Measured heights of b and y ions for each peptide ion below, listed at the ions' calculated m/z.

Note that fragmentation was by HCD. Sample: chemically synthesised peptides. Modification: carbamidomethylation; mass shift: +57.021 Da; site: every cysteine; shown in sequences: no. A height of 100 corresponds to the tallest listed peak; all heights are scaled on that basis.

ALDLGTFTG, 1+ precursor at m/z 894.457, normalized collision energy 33
177.0870 (10) y2
185.1284 (15) b2
300.1554 (100) b3
324.1554 (9) y3
413.2395 (8) b4
470.2609 (10) b5
571.3086 (13) b6
595.3086 (5) y6
718.3770 (7) b7

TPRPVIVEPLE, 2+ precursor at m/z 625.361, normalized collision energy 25
148.0604 (11) y1
261.1445 (9) y2
355.2088 (2) b3
358.1973 (95) y3
382.2449 (4) b7++
446.7662 (19) b8++
487.2399 (7) y4
495.2926 (34) b9++
551.3300 (3) b5
551.8346 (6) b10++
586.3083 (1) y5
664.4141 (12) b6
763.4825 (19) b7
892.5251 (100) b8
1102.6619 (5) b10

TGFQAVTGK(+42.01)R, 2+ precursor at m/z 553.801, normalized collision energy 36
159.0764 (10) b2
175.1190 (12) y1
306.1448 (13) b3
345.2245 (2) y2
402.2459 (20) y3
434.2034 (4) b4
503.2936 (65) y4
505.2405 (5) b5
602.3621 (63) y5
673.3992 (100) y6
801.4577 (43) y7
948.5261 (4) y8
1005.5476 (4) y9

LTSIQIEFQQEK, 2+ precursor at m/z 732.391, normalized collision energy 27
147.1128 (7) y1
215.1390 (28) b2
276.1554 (7) y2
302.1711 (15) b3
404.2140 (13) y3
415.2551 (9) b4
532.2725 (15) y4
543.3137 (17) b5
581.8088 (6) y9++
625.3248 (4) y10++
656.3978 (6) b6
675.8486 (4) y11++
679.3409 (42) y5
785.4404 (2) b7
808.3835 (88) y6
921.4677 (100) y7
932.5088 (1) b8
1049.5262 (98) y8
1060.5674 (2) b9
1162.6102 (21) y9
1188.6259 (1) b10
1249.6423 (55) y10
1317.6685 (1) b11
1350.6899 (8) y11

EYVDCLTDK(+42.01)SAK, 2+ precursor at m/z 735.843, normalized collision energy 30
147.1128 (1) y1
293.1132 (86) b2
392.1816 (9) b3
475.2875 (24) y4
482.7420 (5) y8++
507.2086 (8) b4
540.2555 (4) y9++
589.7897 (4) y10++
590.3144 (35) y5
667.2392 (5) b5
691.3621 (100) y6
780.3232 (4) b6
804.4462 (50) y7
881.3710 (1) b7
964.4768 (43) y8
996.3979 (4) b8
1079.5038 (96) y9
1178.5721 (33) y10

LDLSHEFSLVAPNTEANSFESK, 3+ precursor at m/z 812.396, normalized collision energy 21
234.1448 (4) y2
363.1874 (1) y3
510.2558 (1) y4
521.7639 (7) b9++
571.2980 (14) b10++
597.2878 (1) y5
606.8166 (11) b11++
612.2806 (100) y11++
647.7991 (28) y12++
711.3308 (3) y6
762.8883 (2) b14++
782.3679 (8) y7
842.4043 (2) b7
911.4105 (7) y8
929.4363 (4) b8
1012.4582 (5) y9
1042.5204 (14) b9
1126.5011 (4) y10
1141.5887 (20) b10
1212.6259 (48) b11
1223.5538 (36) y11
1294.5909 (7) y12

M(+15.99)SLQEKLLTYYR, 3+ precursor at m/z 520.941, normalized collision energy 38
175.1190 (23) y1
235.0747 (15) b2
338.1823 (18) y2
348.1588 (8) b3
476.2173 (3) b4
478.7818 (4) y7++
501.2456 (39) y3
602.2933 (100) y4
605.2599 (4) b5
663.8745 (2) y10++
707.3904 (3) y11++
715.3774 (78) y5
733.3549 (3) b6
828.4614 (50) y6
846.4390 (3) b7
956.5564 (18) y7
1085.5990 (16) y8
1213.6576 (3) y9
1223.6340 (1) b10

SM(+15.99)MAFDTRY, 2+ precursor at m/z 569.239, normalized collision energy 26
182.0812 (3) y1
235.0747 (68) b2
338.1823 (3) y2
366.1152 (35) b3
437.1523 (21) b4
439.2299 (48) y3
452.2051 (2) y7++
478.7019 (7) b8++
525.7228 (12) y8++
554.2569 (32) y4
584.2207 (4) b5
699.2477 (3) b6
701.3253 (72) y5
772.3624 (88) y6
903.4029 (100) y7
956.3964 (1) b8

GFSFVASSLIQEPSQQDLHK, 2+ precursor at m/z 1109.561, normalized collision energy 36
147.1128 (2) y1
205.0972 (30) b2
284.1717 (27) y2
292.1292 (42) b3
397.2558 (14) y3
439.1976 (15) b4
512.2827 (18) y4
609.3031 (6) b6
640.3413 (11) y5
696.3351 (5) b7
768.3999 (8) y6
855.4319 (9) y7
952.4847 (100) y8
1081.5272 (15) y9
1209.5858 (10) y10
1322.6699 (24) y11
1435.7540 (9) y12
1522.7860 (9) y13
1609.8180 (11) y14
1680.8551 (11) y15

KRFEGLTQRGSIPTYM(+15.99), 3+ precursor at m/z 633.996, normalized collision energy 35
166.0532 (100) y1
285.2033 (5) b2
329.1166 (42) y2
430.1642 (1) y3
527.2170 (16) y4
558.8173 (5) b9++
561.3143 (8) b4
587.3280 (2) b10++
630.8440 (27) b11++
687.3860 (50) b12++
731.4199 (2) b6
735.9124 (4) b13++
786.4363 (27) b14++
832.4676 (10) b7
867.9680 (14) b15++

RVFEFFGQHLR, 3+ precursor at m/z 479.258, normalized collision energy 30
175.1190 (15) y1
213.1346 (17) y3++
256.1768 (5) b2
266.6476 (3) b4++
277.1639 (2) y4++
288.2030 (15) y2
305.6746 (18) y5++
379.2088 (23) y6++
403.2452 (15) b3
425.2619 (42) y3
442.2267 (2) b7++
452.7430 (6) y7++
532.2878 (85) b4
553.3205 (20) y4
574.7855 (5) b9++
610.3420 (100) y5
631.3275 (3) b10++
679.3562 (97) b5
757.4104 (34) y6
826.4246 (11) b6
883.4461 (9) b7
904.4788 (5) y7
1011.5047 (8) b8